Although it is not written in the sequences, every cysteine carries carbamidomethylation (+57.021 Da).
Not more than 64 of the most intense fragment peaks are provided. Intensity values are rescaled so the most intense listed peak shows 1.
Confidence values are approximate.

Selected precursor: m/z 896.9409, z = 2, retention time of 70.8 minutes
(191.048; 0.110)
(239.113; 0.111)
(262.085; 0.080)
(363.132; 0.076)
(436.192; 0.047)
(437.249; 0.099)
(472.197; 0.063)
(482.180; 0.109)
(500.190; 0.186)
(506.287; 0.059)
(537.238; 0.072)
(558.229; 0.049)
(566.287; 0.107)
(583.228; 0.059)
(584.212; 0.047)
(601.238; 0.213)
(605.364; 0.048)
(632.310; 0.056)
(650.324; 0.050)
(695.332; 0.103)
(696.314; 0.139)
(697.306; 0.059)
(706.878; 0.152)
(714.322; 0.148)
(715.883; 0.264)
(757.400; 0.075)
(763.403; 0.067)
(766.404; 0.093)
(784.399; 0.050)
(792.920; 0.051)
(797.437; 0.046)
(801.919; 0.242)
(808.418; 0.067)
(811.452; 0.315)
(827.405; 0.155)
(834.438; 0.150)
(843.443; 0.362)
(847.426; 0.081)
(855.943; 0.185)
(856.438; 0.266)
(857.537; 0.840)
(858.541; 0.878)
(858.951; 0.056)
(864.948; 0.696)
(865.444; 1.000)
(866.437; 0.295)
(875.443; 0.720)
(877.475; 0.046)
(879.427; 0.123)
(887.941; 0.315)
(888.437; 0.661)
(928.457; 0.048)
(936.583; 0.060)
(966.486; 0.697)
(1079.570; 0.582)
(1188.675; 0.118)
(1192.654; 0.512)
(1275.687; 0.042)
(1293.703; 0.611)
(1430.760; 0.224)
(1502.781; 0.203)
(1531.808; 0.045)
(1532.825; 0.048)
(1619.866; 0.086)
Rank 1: [Carbamyl]-M[Oxidation]ATHTLITGLEEYVR [90%]
Modified residues: carbamylation on the N-terminus and oxidation on M1
Elemental formula: C77H125N21O26S
Theoretical neutral mass: 1791.8825 Da
Error: -8.5 ppm
Intensity explained: 62%
Cleavages seen: 12 of 14
Neutral mass: 1791.867 Da
Fragment matches:
(191.048; 0.110) b1
(239.113; 0.111) int. TH
(262.085; 0.080) b2
(363.132; 0.076) b3
(436.192; 0.047) b4-CH4SO
(437.249; 0.099) y3
(472.197; 0.063) a4
(482.180; 0.109) b4-H2O
(500.190; 0.186) b4
(506.287; 0.059) ?
(537.238; 0.072) b5-CH4SO
(558.229; 0.049) ?
(566.287; 0.107) y4
(583.228; 0.059) b5-H2O
(584.212; 0.047) ?
(601.238; 0.213) b5
(605.364; 0.048) ?
(632.310; 0.056) ?
(650.324; 0.050) b6-CH4SO
(695.332; 0.103) y5
(696.314; 0.139) b6-H2O
(697.306; 0.059) ?
(706.878; 0.152) y12-H2O^2+
(714.322; 0.148) b6
(715.883; 0.264) y12^2+
(757.400; 0.075) y13-H2O^2+
(763.403; 0.067) b7-CH4SO
(766.404; 0.093) y13^2+
(784.399; 0.050) ?
(792.920; 0.051) y14-H2O^2+
(797.437; 0.046) ?
(801.919; 0.242) y14^2+
(808.418; 0.067) y6
(811.452; 0.315) ?
(827.405; 0.155) b7
(834.438; 0.150) ?
(843.443; 0.362) ?
(847.426; 0.081) y7-H2O
(855.943; 0.185) ?
(856.438; 0.266) ?
(857.537; 0.840) ?
(858.541; 0.878) ?
(858.951; 0.056) ?
(864.948; 0.696) p-CH4SO^2+
(865.444; 1.000) y7
(866.437; 0.295) ?
(875.443; 0.720) ?
(877.475; 0.046) ?
(879.427; 0.123) ?
(887.941; 0.315) p-H2O^2+
(888.437; 0.661) p-NH3^2+
(928.457; 0.048) b8
(936.583; 0.060) ?
(966.486; 0.697) y8
(1079.570; 0.582) y9
(1188.675; 0.118) ?
(1192.654; 0.512) y10
(1275.687; 0.042) y11-H2O
(1293.703; 0.611) y11
(1430.760; 0.224) y12
(1502.781; 0.203) ?
(1531.808; 0.045) y13
(1532.825; 0.048) ?
(1619.866; 0.086) ?

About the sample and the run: The sample originates from Homo sapiens. The sample: strain: BT-474; material: cultured breast cancer cells; extract: full proteome, hydrophilic strong anion exchange fractionation; fraction: 14. The proteins were cleaved with trypsin. Spectra were acquired by HCD fragmentation.